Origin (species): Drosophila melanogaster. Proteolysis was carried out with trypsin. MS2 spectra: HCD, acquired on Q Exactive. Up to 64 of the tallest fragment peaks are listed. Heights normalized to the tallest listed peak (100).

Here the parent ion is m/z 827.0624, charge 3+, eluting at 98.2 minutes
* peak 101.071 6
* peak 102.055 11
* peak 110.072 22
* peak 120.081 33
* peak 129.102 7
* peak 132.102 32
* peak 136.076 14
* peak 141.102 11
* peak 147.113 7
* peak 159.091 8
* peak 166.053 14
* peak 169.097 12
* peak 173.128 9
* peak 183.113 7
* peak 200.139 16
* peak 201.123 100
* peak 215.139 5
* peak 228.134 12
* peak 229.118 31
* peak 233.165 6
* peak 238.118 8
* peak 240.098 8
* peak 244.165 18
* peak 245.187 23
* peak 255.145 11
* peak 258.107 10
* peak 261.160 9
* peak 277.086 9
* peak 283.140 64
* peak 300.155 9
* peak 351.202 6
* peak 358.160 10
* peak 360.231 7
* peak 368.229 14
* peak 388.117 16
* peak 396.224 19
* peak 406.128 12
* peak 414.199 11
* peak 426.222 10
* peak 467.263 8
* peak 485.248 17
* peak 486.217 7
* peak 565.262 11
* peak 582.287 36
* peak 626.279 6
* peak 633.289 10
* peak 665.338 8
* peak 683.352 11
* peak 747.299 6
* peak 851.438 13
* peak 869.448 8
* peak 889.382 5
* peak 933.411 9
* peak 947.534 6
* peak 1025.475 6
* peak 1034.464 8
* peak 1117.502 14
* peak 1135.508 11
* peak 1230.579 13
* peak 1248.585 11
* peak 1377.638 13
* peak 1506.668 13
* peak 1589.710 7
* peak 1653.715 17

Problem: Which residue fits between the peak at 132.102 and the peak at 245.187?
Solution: The observed gap, 113.085, agrees with the residue mass of leucine or isoleucine (L/I), 113.084.

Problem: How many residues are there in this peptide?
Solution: Its length is 21 residues.

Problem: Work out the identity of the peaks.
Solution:
201.12,a2
283.14,int(PAN)
582.29,int(PANIAD)
120.08,Imm-F
132.10,y1
229.12,b2
245.19,y2
110.07,Imm-H
396.22,int(PANI)
1653.72,b13
388.12,int(EEM(+15.99)-H2O)
200.14,int(NI-CO)
136.08,Imm-Y
1117.50,b9-H2O
1230.58,b10-H2O
1506.67,b12
1377.64,b11
406.13,int(EEM(+15.99))
169.10,int(PA)
228.13,int(NI)
1135.51,b9
414.20,int(NIAD)
141.10,int(PA-CO)
1248.59,b10
102.06,Imm-E
258.11,int(EQ)
358.16,b3
633.29,b5
933.41,b7
300.16,int(IAD)
277.09,int(EM(+15.99))
1034.46,b8
467.26,int(PANIA)
240.10,int(EQ-H2O)
486.22,b4
1589.71,b13-CH4SO
101.07,Imm-Q
215.14,int(TI)

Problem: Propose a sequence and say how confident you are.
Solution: DIEQFYHTTIEEM(+15.99)PANIADLI
Confidence in the match: confident, 99%

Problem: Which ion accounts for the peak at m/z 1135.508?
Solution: m/z 1135.508, ion b9, the first 9 residues (DIEQFYHTT), charge 1+.

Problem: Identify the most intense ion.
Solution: m/z 201.123 = a2; the first 2 residues (DI), charge 1+, minus CO.

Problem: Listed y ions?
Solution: y1 and y2.